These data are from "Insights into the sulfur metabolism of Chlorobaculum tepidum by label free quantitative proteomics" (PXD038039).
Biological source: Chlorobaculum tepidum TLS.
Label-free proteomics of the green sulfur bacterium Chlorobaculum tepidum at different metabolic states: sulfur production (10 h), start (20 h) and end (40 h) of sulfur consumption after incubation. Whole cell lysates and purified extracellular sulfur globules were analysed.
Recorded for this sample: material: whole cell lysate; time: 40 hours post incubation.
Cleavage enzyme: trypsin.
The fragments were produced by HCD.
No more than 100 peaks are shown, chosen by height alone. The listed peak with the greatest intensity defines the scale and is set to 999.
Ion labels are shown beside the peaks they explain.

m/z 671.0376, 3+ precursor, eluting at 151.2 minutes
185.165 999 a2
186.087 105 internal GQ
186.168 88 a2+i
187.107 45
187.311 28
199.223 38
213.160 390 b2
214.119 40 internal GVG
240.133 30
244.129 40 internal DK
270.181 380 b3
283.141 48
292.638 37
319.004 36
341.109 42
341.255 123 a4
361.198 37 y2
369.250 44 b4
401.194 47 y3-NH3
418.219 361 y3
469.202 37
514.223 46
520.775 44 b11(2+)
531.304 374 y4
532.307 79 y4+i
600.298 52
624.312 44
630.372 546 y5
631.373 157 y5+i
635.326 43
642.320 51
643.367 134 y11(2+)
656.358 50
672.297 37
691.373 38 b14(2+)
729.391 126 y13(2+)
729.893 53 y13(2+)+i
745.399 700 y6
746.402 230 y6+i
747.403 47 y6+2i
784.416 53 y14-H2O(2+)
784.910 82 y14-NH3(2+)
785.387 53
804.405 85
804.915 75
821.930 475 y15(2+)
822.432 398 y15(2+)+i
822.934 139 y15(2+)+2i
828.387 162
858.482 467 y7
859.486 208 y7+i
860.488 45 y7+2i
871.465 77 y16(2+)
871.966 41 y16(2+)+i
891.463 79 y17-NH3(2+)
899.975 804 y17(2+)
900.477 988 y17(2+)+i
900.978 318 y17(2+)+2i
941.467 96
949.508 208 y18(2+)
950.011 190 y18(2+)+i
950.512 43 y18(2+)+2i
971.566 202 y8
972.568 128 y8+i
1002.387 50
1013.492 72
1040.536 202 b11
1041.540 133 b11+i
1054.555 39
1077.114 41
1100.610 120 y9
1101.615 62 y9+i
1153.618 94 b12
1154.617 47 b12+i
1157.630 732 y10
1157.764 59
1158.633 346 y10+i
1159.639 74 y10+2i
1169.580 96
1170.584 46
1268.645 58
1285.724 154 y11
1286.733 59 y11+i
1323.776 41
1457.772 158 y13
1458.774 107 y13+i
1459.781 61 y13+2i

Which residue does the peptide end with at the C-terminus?
R = arginine.

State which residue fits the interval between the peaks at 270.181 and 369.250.
That is a gap of 99.069, so it matches valine (V) (residue mass 99.068).

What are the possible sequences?
IVGVGQGDKGEIIDVIGWR, 99%

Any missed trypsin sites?
It contains 1, located after K9.

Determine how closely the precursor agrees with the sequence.
theoretical_mz=671.0372; error=+0.6 ppm.